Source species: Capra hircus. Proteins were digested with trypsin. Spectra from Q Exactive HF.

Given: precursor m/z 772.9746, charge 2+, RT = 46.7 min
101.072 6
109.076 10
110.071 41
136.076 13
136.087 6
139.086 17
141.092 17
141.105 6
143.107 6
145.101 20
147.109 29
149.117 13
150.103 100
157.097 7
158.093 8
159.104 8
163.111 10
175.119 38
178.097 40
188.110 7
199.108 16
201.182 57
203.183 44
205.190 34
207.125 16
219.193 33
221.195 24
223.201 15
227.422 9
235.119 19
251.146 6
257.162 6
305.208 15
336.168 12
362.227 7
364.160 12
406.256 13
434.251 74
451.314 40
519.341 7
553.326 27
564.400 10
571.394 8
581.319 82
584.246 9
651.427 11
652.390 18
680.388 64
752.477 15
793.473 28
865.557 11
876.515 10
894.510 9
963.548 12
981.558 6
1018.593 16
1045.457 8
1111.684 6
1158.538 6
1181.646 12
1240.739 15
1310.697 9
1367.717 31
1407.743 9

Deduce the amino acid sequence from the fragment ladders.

The precursor m/z of 772.9746 at charge 2+ translates to a neutral mass of 1543.935 Da.

From a start of water plus a proton (19.018), the y ions read from the C-terminal end:
y1 451.314: +432.296 = K(+304.21)
y2 564.400: +113.086 = L/I
y3 651.427: +87.027 = S
y4 752.477: +101.050 = T
y5 865.557: +113.080 = L/I
y7 1111.684: +246.127 = possibly F + V (order not shown)
Between the last y ion and the whole peptide (MH+): 433.26 = E with the terminal +304.21

b ladder from the N-terminus, baseline proton = 1.007:
b1 434.251: +433.244 = E with the terminal +304.21
b2 581.319: +147.068 = F
b3 680.388: +99.069 = V
b4 793.473: +113.085 = L/I
b5 894.510: +101.037 = T
b6 981.558: +87.048 = S
What is left from the last b ion to MH+ less water: 545.37 = possibly K(+304.21) + L/I (order not shown)

[+304.2054]-EFVITSLK[+304.2054], calculated mass 1543.944 Da, is the peptide that was matched. The masses do not tell L from I, so that choice is not read from the ladders.

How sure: 99%
Ion assignments:
- y1, 451.314
- y2, 564.400
- y3, 651.427
- y4, 752.477
- y5, 865.557
- y7, 1111.684
- b1, 434.251
- b2, 581.319
- b3, 680.388
- b4, 793.473
- b5, 894.510
- b6, 981.558
- b5-H2O, 876.515
- b6-H2O, 963.548
- a1, 406.256
- a2, 553.326
- a3, 652.390
- tag ion, 305.208